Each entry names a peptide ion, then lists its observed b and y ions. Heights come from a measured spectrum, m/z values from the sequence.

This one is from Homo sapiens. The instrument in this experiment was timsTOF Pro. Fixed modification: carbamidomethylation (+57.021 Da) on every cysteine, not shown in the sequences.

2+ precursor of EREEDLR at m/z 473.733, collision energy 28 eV
288.203(669) <y2>
415.194(1000) <b3>
532.273(809) <y4>
544.236(661) <b4>
659.263(400) <b5>
661.315(461) <y5>
817.416(792) <y6>

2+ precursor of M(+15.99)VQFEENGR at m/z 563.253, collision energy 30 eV
346.183(1000) <y3>
375.170(664) <b3>
475.226(481) <y4>
604.269(802) <y5>
751.337(519) <y6>
879.396(443) <y7>

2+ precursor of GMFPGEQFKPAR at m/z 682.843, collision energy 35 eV
336.138(185) <b3>
343.209(189) <y3>
471.304(119) <y4>
618.372(322) <y5>
619.254(326) <b6>
746.431(1000) <y6>
875.473(273) <y7>
932.495(234) <y8>
1022.476(159) <b9>
1029.548(480) <y9>
1176.616(247) <y10>

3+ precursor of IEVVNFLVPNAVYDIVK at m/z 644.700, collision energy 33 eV
509.782(802) <y9^2>
555.314(367) <b5>
559.316(338) <y10^2>
637.356(405) <y5>
702.382(671) <b6>
736.424(245) <y6>
807.461(515) <y7>
815.466(249) <b7>
914.535(367) <b8>
921.504(806) <y8>
1018.557(1000) <y9>
1117.625(93) <y10>

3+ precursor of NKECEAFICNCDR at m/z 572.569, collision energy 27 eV
290.146(1000) <y2>
450.177(396) <y3>
532.218(510) <b4>
564.219(500) <y4>
661.261(344) <b5>
724.250(979) <y5>
732.298(432) <b6>
837.334(271) <y6>
879.367(693) <b7>
984.403(974) <y7>
992.451(240) <b8>

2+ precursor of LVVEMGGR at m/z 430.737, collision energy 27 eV
420.202(304) <y4>
549.245(789) <y5>
572.311(280) <b5>
648.313(816) <y6>
747.382(1000) <y7>

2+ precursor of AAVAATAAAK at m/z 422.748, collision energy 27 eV
242.150(526) <b3>
289.187(952) <y3>
360.224(441) <y4>
384.224(473) <b5>
461.272(1000) <y5>
485.272(431) <b6>
532.309(420) <y6>
603.346(830) <y7>
627.346(309) <b8>
702.414(319) <y8>
773.452(495) <y9>

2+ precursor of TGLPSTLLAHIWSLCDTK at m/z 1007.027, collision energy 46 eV
456.245(819) <b5>
523.218(715) <y4>
557.293(836) <b6>
636.302(715) <y5>
670.377(811) <b7>
723.334(414) <y6>
783.461(500) <b8>
854.498(621) <b9>
909.413(1000) <y7>
991.557(741) <b10>
1022.498(578) <y8>
1104.641(354) <b11>
1159.556(431) <y9>
1230.594(646) <y10>
1343.678(466) <y11>

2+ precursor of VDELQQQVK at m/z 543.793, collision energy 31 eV
344.145(709) <b3>
374.240(472) <y3>
457.229(319) <b4>
502.298(544) <y4>
585.288(406) <b5>
630.357(385) <y5>
743.441(1000) <y6>
841.405(450) <b7>
872.484(626) <y7>
940.473(368) <b8>
987.511(665) <y8>

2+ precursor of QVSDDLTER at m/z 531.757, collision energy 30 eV
228.134(32) <b2>
304.162(86) <y2>
405.209(224) <y3>
430.193(74) <b4>
518.293(26) <y4>
545.220(87) <b5>
633.320(676) <y5>
748.347(423) <y6>
835.379(1000) <y7>
888.395(28) <b8>
934.448(234) <y8>

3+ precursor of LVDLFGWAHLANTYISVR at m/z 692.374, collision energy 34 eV
328.187(715) <b3>
361.219(745) <y3>
441.271(898) <b4>
474.303(73) <y4>
637.367(336) <y5>
715.881(861) <y12^2>
744.391(861) <y13^2>
817.926(774) <y14^2>
852.457(380) <y7>
923.495(394) <y8>
931.981(577) <y16^2>
981.515(628) <y17^2>
1036.579(1000) <y9>
1173.637(496) <y10>
1244.675(285) <y11>